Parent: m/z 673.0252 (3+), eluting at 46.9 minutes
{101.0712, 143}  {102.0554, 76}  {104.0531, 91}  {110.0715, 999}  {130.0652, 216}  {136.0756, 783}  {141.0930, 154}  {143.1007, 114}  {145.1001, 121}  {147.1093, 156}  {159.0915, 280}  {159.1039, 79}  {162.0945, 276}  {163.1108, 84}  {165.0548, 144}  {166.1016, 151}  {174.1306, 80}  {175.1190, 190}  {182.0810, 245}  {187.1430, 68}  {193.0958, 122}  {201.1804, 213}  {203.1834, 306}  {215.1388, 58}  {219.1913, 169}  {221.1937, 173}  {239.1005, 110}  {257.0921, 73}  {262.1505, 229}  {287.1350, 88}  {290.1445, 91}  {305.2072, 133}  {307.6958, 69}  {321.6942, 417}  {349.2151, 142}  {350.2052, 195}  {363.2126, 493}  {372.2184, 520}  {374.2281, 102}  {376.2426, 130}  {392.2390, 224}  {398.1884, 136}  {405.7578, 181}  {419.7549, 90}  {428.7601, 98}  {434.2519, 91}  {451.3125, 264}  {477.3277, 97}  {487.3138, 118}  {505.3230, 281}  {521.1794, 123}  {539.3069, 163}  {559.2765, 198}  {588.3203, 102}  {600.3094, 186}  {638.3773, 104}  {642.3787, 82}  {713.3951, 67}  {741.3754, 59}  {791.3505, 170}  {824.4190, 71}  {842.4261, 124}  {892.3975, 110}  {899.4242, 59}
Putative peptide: (+304.21)-SLHTLFGDELC(+45.99)K(+304.21), 99%
Mods: an iTRAQ 8-plex tag on the N-terminus, methylthio (MMTS) blocking on C11 and an iTRAQ 8-plex tag on K12
Bonds covered: 9 of 11
Observed mass: 2016.054 Da
Residues whose order the peaks leave open: F6-D8
Assigned peaks:
110.0715	imm H
372.2184	b4^2+
363.2126	b4-H2O^2+
321.6942	b3^2+
505.3230	b2
451.3125	y1
392.2390	b1
600.3094	y2
305.2072	tag ion
842.4261	y4
487.3138	b2-H2O
588.3203	b8^2+
428.7601	b5^2+
477.3277	a2
419.7549	b5-H2O^2+
642.3787	b3
102.0554	imm E
824.4190	y4-H2O
713.3951	y3

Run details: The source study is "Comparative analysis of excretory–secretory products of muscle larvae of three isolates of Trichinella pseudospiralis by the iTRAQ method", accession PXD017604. Organism of origin: Trichinella pseudospiralis. The digesting enzyme was trypsin. Instrument for these spectra: Q Exactive.